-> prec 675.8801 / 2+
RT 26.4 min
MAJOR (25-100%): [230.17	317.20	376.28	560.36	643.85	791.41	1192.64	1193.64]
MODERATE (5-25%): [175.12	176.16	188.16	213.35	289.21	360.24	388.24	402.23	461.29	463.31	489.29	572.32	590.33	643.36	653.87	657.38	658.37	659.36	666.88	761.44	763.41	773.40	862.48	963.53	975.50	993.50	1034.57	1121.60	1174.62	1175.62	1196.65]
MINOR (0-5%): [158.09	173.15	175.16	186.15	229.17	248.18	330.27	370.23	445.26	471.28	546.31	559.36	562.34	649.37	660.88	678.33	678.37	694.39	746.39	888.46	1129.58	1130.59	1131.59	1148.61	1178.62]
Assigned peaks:
* 376.28 = y1
* 463.31 = y2
* 560.36 = y3
* 761.44 = y5
* 862.48 = y6
* 963.53 = y7
* 1034.57 = y8
* 317.20 = b1
* 388.24 = b2
* 489.29 = b3
* 590.33 = b4
* 791.41 = b6
* 888.46 = b7
* 975.50 = b8
* 657.38 = y4-NH3
* 370.23 = b2-H2O
* 471.28 = b3-H2O
* 572.32 = b4-H2O
* 659.36 = b5-H2O
* 773.40 = b6-H2O
* 289.21 = a1
* 360.24 = a2
* 461.29 = a3
* 562.34 = a4
* 763.41 = a6
* 666.88 = p-H2O++
* 230.17 = intact tag
Best match: [TMT6plex]-SATTSNPSK[TMT6plex] 0.99
Elemental formula: C51[13C]8H101N13[15N]2O20
Intensity explained: 62%
Neutral mass: 1349.746 Da
Order not fixed by the main ion series: S5-N6

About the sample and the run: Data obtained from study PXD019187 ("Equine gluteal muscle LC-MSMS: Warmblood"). The analysed material came from Equus caballus. Sample details: strain: Warmblood; material: gluteus medius muscle; mixed groups: myofibrillar myopathy and control horses in one TMT10 set; extract: RIPA buffer protein extract, tryptic peptides. The peptides come from proteins digested with trypsin. Data were collected on Q Exactive HF.